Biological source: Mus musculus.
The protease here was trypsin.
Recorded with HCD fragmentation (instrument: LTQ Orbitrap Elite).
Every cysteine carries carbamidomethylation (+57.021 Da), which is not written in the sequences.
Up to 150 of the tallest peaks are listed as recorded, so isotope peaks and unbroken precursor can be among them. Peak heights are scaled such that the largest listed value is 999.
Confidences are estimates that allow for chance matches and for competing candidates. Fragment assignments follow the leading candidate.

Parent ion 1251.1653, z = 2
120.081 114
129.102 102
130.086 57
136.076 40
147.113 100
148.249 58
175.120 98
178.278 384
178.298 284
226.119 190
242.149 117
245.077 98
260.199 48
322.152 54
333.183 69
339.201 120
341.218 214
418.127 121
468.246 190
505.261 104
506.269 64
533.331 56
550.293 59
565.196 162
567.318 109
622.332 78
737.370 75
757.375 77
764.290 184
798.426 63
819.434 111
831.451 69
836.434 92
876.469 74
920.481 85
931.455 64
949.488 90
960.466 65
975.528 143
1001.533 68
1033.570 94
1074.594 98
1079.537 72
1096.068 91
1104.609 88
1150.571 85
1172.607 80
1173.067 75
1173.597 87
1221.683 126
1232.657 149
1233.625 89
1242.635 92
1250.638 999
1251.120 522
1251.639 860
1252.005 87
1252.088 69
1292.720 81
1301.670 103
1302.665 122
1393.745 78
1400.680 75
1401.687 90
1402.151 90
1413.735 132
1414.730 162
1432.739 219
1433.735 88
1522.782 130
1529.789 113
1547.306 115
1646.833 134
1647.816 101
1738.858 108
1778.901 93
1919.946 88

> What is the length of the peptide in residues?
The peptide is 22 residues long.

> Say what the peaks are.
- 175.120: y1+
- 819.434: y7+
- 920.481: y8+
- 1033.570: y9+
- 1104.609: y10+
- 1232.657: y11+
- 1432.739: y13+
- 1646.833: y15+
- 1919.946: y17+
- 960.466: y17++
- 242.149: b2+
- 341.218: b3+
- 1414.730: y13-H2O+
- 1242.635: p-NH3++
- 1433.735: y13+ M+1

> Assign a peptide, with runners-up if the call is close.
- LQVIQCIDVAEQALTALEMLSR - 90%

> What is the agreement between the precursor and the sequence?
Calculation gives m/z 1251.1587, hence an error of +5.2 ppm.